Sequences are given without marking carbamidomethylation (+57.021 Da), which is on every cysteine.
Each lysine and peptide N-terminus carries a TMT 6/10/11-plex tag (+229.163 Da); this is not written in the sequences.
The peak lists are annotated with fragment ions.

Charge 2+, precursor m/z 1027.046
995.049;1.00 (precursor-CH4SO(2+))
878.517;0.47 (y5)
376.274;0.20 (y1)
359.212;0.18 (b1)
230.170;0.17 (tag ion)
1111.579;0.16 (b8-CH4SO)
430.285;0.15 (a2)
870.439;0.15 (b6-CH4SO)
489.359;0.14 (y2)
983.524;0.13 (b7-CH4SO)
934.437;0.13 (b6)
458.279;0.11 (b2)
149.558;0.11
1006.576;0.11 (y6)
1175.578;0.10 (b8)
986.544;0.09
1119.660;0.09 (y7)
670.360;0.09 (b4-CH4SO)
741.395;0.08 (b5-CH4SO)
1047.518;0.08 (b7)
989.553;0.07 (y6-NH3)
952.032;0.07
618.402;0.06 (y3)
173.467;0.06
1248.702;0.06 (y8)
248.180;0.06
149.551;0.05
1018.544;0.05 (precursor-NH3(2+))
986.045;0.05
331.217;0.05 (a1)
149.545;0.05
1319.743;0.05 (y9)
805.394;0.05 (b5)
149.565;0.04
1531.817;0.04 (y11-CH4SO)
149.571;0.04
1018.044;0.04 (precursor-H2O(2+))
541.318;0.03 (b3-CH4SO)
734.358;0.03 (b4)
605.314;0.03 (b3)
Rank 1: EVM(ox)EAEIQPYELK, firm
PTMs: oxidation on M3
Theoretical neutral mass: 2052.0855 Da
Matched intensity: 87%
From protein: Putative thiamin pyrophosphate binding protein (CTHT_0021400, G0S3I7)
Location: 288-300
Order not shown by the fragments: P9-Y10

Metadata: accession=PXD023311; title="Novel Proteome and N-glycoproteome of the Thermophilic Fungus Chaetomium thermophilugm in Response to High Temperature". Derived from Thermochaetoides thermophila. Sample details: strain: CGMCC 3.17990; material: mycelium; medium: CCM medium; time: 3 days growth; temperature: 30, 50 and 55 °C mixed in one TMT set; fraction: 7. Digestion: trypsin. Spectra were acquired by HCD fragmentation; the instrument was Q Exactive Plus.